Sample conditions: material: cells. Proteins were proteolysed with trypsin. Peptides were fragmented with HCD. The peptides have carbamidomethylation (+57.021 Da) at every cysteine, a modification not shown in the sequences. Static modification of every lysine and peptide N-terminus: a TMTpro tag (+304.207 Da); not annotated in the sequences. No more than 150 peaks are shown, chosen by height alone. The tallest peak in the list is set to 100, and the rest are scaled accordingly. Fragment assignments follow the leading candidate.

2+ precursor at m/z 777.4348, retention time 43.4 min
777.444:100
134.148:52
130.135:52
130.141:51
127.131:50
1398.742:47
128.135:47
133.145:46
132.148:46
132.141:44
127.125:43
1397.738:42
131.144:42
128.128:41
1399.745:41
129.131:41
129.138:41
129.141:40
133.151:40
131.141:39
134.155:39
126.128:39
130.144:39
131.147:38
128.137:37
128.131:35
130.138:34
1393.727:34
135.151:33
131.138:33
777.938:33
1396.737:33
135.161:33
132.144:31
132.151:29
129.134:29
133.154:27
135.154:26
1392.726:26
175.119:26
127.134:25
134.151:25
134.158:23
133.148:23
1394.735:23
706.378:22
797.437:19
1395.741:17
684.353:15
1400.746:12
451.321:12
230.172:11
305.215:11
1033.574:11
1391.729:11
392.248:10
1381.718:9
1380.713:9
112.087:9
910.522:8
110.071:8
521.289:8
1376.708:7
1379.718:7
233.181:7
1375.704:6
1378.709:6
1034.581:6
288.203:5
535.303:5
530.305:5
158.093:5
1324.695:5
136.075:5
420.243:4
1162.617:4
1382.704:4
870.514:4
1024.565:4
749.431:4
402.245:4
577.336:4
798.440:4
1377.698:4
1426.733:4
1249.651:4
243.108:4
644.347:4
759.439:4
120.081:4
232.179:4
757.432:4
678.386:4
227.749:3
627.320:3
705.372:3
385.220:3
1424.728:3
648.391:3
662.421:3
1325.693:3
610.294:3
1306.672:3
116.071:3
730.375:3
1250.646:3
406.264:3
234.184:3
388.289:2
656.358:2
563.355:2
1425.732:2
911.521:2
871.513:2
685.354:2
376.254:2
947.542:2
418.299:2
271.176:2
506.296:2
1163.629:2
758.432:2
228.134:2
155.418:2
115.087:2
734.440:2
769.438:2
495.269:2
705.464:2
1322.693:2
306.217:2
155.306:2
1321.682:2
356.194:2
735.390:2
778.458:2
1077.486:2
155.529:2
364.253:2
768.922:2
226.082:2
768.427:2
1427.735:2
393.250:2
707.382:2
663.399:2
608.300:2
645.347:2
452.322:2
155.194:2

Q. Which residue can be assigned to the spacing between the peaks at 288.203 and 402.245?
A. Taking the difference yields 114.042, in agreement with asparagine (N), residue mass 114.043.

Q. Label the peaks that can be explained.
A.
| m/z | ion |
|---|---|
| 175.119 | y1 +R |
| 288.203 | y2 +L |
| 402.245 | y3 +N |
| 530.305 | y4 +Q |
| 644.347 | y5 +N |
| 757.432 | y6 +L |
| 870.514 | y7 +L |
| 1033.574 | y8 +Y |
| 1162.617 | y9 +E |
| 392.248 | b1 +S |
| 521.289 | b2 +E |
| 684.353 | b3 +Y |
| 797.437 | b4 +L |
| 910.522 | b5 +L |
| 1024.565 | b6 +N |
| 158.093 | y1-NH3 |
| 271.176 | y2-NH3 |
| 385.220 | y3-NH3 |
| 627.320 | y5-NH3 |
| 364.253 | a1 |
| 656.358 | a3 |
| 769.438 | a4 |
| 768.427 | precursor-H2O^2 |
| 768.922 | precursor-NH3^2 |
| 356.194 | internal LNQ |
| 112.087 | imm R-NH3 |
| 136.075 | imm Y |
| 305.215 | tag ion |
| 126.128 | reporter ion |
| 127.125 | reporter ion |
| 127.131 | reporter ion |
| 127.134 | reporter ion |
| 128.128 | reporter ion |
| 128.131 | reporter ion |
| 128.135 | reporter ion |
| 128.137 | reporter ion |
| 129.131 | reporter ion |
| 129.134 | reporter ion |
| 129.138 | reporter ion |
| 129.141 | reporter ion |
| 130.135 | reporter ion |
| 130.138 | reporter ion |
| 130.141 | reporter ion |
| 130.144 | reporter ion |
| 131.138 | reporter ion |
| 131.141 | reporter ion |
| 131.144 | reporter ion |
| 131.147 | reporter ion |
| 132.141 | reporter ion |
| 132.144 | reporter ion |
| 132.148 | reporter ion |
| 132.151 | reporter ion |
| 133.145 | reporter ion |
| 133.148 | reporter ion |
| 133.151 | reporter ion |
| 133.154 | reporter ion |
| 134.148 | reporter ion |
| 134.151 | reporter ion |
| 134.155 | reporter ion |
| 134.158 | reporter ion |
| 135.151 | reporter ion |
| 135.154 | reporter ion |
| 135.161 | reporter ion |
| 306.217 | tag ion+i |
| 393.250 | b1+i |
| 645.347 | y5+i |
| 685.354 | b3+i |
| 758.432 | y6+i |
| 798.440 | b4+i |
| 871.513 | y7+i |
| 911.521 | b5+i |
| 1034.581 | y8+i |
| 1163.629 | y9+i |

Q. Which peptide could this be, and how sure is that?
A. SEYLLNQNLR
Est. probability: 99%

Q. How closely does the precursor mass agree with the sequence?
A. The error is +1.1 ppm, given a calculated m/z of 777.4340.